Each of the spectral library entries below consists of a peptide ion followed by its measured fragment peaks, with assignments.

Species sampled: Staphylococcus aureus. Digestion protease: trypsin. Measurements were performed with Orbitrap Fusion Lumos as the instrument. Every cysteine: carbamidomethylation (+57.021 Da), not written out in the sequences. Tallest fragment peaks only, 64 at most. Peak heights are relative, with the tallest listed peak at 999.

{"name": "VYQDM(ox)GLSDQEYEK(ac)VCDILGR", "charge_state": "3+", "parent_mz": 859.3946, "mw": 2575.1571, "x": [110.07,120.08,120.78,126.09,129.10,131.02,136.08,157.13,158.92,175.12,175.30,179.57,201.12,232.14,235.14,332.50,345.23,458.31,463.22,573.34,733.37,759.37,823.37,832.43,1002.54,1055.62,1056.60,1113.58,1131.58,1203.69,1294.65,1547.82,1591.61], "h": [53,123,59,339,69,60,332,97,57,77,62,69,121,260,84,100,99,227,93,144,988,150,263,999,704,171,430,143,485,195,272,178,169], "ion": ["","","","immonium K(ac)-NH3","","","immonium Y","","","y1","","","internal LS","y2","a2","","y3","y4","internal YEK(ac)","y5","y6","b7-CH4SO","b7","y7","y8","","","y9-H2O","y9","","y10","",""]}
Conf.: 0.90

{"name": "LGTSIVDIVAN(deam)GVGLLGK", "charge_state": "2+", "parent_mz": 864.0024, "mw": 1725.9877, "x": [129.10,133.06,136.08,171.11,173.13,201.12,204.13,213.16,228.10,249.16,254.15,272.16,282.18,284.16,313.19,317.22,323.17,328.19,331.20,341.18,353.22,359.19,408.26,409.25,426.27,427.26,430.31,436.25,442.23,444.28,454.27,472.28,487.32,510.29,513.27,543.35,553.34,586.39,593.31,612.33,626.35,643.41,650.35,668.36,670.34,686.37,725.42,727.36,758.44,781.45,826.43,827.47,829.48,840.44,928.55,939.51,1041.63,1138.64,1156.65,1205.55,1237.72,1255.72,1368.80,1455.84], "h": [51,53,113,93,58,88,132,44,59,43,71,77,46,46,81,182,161,113,49,362,76,116,57,54,167,62,56,62,60,156,161,84,393,70,51,42,53,44,71,48,53,483,56,89,68,86,60,101,313,60,66,48,580,90,590,48,327,43,999,58,45,925,152,66], "ion": ["y1-H2O","","","b2","internal SI-CO","internal SI","y2","internal IV","","","b3-H2O","b3","","","","y3","","internal IVD","a4","b4-H2O","","b4","","","","internal VDIV","y4","","","a5","b5-H2O","b5","y5","","","","b6-H2O","y6","","","","y7","","b7-H2O","","b7","","","y8","b8-H2O","","","y9","","y10","","y11","y12-H2O","y12","","y13-H2O","y13","y14","y15"]}
Conf.: 0.99

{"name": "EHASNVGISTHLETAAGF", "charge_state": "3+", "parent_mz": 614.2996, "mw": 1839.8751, "x": [110.07,120.08,147.11,166.09,171.15,177.10,199.14,201.12,223.11,229.12,249.10,262.14,267.11,294.14,315.13,320.13,328.19,338.15,375.22,428.21,488.31,521.21,525.23,539.22,543.24,559.35,620.28,638.29,651.31,656.33,670.37,687.41,695.32,738.85,739.37,751.86,769.41,790.38,802.43,821.42,839.43,901.50,920.45,1012.53,1030.29,1030.54,1038.52,1053.48,1109.56,1115.53,1129.60,1133.53,1192.59,1211.62,1246.62,1281.63,1357.64,1375.66,1410.67,1440.68,1458.70,1466.56,1529.73,1547.74], "h": [40,200,22,313,441,99,236,40,223,56,89,54,123,28,29,42,98,79,81,26,66,31,43,26,54,86,61,74,30,53,29,73,29,52,52,24,27,23,278,34,24,336,23,136,41,999,27,54,28,68,147,77,32,27,76,26,65,124,29,124,235,26,133,78], "ion": ["immonium H","immonium F","","y1","","","","","y2","","b2-H2O","","b2","y3","","b3-H2O","","b3","","","","b5-H2O","","b5","","","b6-H2O","b6","","","","","b7","b14++","","","","b8-H2O","","","","","","","","","","","","b11-H2O","","b11","","","b12","","b13-H2O","b13","","","b14-H2O","","b15-H2O","b15"]}
Conf.: 0.99

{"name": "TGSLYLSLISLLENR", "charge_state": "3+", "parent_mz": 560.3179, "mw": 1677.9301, "x": [112.64,114.19,116.94,127.95,136.08,156.24,159.08,173.13,175.12,179.40,201.12,206.80,218.35,225.81,246.11,257.53,289.16,314.20,346.18,401.18,410.20,418.20,428.21,468.71,494.26,504.25,514.69,531.29,574.26,591.27,644.37,686.35,704.36,722.37,731.40,799.44,844.49], "h": [15,15,16,16,23,21,23,64,37,20,56,23,23,28,42,27,114,35,38,36,45,193,48,35,51,79,40,471,40,45,245,54,129,59,999,56,171], "ion": ["","","","","immonium Y","","b2","internal SL-CO","y1","","internal SL","","","","b3","","y2","internal LSL","","y3-NH3","","y3","","","","b5-H2O","","y4","","","y5","","b7-H2O","b7","y6","","y7"]}
Conf.: 0.99